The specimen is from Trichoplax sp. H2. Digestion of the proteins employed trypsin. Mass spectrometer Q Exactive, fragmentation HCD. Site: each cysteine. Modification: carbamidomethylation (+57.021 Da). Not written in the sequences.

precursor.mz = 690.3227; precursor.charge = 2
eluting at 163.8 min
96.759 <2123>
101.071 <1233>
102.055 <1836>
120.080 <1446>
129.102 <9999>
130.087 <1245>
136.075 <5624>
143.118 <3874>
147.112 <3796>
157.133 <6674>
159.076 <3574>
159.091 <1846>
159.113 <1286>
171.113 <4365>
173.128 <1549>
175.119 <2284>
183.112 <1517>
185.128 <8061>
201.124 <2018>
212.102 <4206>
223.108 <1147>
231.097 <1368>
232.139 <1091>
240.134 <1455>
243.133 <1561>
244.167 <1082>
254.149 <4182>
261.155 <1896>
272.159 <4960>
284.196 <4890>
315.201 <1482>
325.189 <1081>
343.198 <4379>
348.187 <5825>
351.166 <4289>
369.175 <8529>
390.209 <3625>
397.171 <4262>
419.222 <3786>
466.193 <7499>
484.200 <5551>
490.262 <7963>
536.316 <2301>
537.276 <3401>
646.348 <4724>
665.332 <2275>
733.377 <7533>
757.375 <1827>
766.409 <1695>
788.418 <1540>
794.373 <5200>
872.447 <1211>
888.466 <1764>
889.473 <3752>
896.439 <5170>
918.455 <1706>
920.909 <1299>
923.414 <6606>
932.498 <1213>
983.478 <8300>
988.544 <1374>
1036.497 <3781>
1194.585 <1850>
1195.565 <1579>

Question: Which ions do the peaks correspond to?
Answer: y1 +K = 147.112, y2 +N = 261.155, y3 +S = 348.187, y4 +A = 419.222, y5 +A = 490.262, y7 +GV = 646.348, y8 +S = 733.377, y9 +Y = 896.439, y10 +S = 983.478, b4 = 397.171, b5 +S = 484.200, y1-H2O = 129.102, y1-NH3 = 130.087, b5-H2O = 466.193, a4 = 369.175, Q immonium = 101.071, Y immonium = 136.075

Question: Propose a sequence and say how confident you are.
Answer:
1) [-17.0265]-QDGLSYSGVAASNK [firm]
Likely also present: IASALEEQFGTGR (2+), giving y1 = 175.119, b2 = 185.128, y2 = 232.139, b3 = 272.159, b4 = 343.198, y4 = 390.209, y5 = 537.276, y6 = 665.332, y7 = 794.373, y8 = 923.414, y9 = 1036.497